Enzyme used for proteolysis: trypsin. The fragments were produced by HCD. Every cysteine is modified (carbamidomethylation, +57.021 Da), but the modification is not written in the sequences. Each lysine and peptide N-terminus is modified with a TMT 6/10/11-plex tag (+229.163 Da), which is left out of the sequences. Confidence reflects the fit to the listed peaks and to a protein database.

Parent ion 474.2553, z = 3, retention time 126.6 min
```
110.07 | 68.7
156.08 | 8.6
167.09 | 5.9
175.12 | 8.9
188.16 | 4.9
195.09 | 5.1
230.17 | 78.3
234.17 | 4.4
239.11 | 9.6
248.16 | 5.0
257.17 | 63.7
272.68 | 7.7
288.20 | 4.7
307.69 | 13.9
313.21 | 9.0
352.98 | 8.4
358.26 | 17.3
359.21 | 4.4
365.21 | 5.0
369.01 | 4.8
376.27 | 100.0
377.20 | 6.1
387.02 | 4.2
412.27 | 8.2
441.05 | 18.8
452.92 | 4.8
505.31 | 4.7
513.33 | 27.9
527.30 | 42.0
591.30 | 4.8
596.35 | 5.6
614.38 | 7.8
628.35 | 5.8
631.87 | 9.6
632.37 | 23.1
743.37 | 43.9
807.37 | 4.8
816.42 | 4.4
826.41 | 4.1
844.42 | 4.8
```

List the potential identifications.
- M(ox)VDTDTHK, 99%

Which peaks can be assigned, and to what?
y1 = 376.27 | intact tag = 230.17 | immonium H = 110.07 | y2^2 = 257.17 | b5-CH4SO = 743.37 | b3-CH4SO = 527.30 | y2 = 513.33 | y1-H2O = 358.26 | y3^2 = 307.69 | internal TH = 239.11 | b2-CH4SO = 412.27 | y3 = 614.38 | b1 = 377.20 | b4-CH4SO = 628.35 | y4^2 = 365.21 | precursor-CH4SO^3 = 452.92 | b3 = 591.30 | b6-CH4SO = 844.42 | b5 = 807.37

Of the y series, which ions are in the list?
y1, y2, y3 and y4.

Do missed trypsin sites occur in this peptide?
The peptide contains none.